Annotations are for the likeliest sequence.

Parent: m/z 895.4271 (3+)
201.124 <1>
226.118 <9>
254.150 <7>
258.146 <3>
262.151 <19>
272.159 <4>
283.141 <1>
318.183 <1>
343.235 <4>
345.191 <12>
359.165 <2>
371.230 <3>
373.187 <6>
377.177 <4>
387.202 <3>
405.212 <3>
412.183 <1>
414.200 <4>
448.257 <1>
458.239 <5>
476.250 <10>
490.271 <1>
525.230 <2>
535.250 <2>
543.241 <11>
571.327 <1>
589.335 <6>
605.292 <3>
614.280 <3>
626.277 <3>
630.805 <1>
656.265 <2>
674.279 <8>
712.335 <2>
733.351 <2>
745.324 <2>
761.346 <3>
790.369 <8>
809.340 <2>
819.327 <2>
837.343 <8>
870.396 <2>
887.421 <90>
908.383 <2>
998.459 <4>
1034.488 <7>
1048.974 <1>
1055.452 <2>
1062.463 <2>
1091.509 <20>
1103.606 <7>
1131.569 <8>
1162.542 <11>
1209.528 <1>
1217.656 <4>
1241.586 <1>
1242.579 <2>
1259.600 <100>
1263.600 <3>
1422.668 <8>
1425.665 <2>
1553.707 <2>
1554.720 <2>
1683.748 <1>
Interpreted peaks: 201.12 (b2); 226.12 (internal PAG); 254.15 (b3-H2O); 258.15 (internal SAV); 262.15 (y2); 272.16 (b3); 283.14 (internal PGQ); 318.18 (internal AVF); 343.24 (a4); 359.17 (y3-H2O); 371.23 (b4); 373.19 (internal PAGF); 377.18 (y3); 405.21 (internal SAVF); 412.18 (internal PGQE); 414.20 (internal PSTQ); 458.24 (y4-H2O); 476.25 (y4); 543.24 (internal PSTQE); 571.33 (b6-H2O); 589.34 (b6); 605.29 (y5); 626.28 (internal PGQEVD); 674.28 (internal PSTQEM); 733.35 (y6); 790.37 (y7); 870.40 (y8-NH3); 887.42 (y8); 1034.49 (y9); 1091.51 (y10); 1131.57 (b11); 1162.54 (y11); 1241.59 (y12-H2O); 1242.58 (y23 2+); 1259.60 (y12); 1422.67 (y13); 1425.67 (b13); 1553.71 (y14); 1554.72 (y14 isotope)
Proposed sequence: ISAVFAPSTQEMYPAGFPGQEVDSR 0.99
Chemical formula: C119H178N30O39S; Theoretical neutral mass: 2683.2588 Da; Precursor mass error: +0.2 ppm; Bond coverage: 17 of 24; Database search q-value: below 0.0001; From protein: Pantoate--beta-alanine ligase (SMACR_03747, A0A8S8ZKS7); Order taken from the database: I1-S2, F5-A6, P7-E11, S24-R25

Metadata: Species sampled: Sordaria macrospora. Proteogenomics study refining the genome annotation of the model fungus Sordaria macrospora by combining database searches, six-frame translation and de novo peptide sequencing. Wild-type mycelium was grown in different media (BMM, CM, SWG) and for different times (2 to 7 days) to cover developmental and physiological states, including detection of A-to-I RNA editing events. Sample details: strain: R19027 (wild type); genotype: wild type; genome: PRJNA391581; material: mycelium; time: 7 days; medium: BMM liquid medium; method: trypsin digestion, pH 8. Enzyme: trypsin.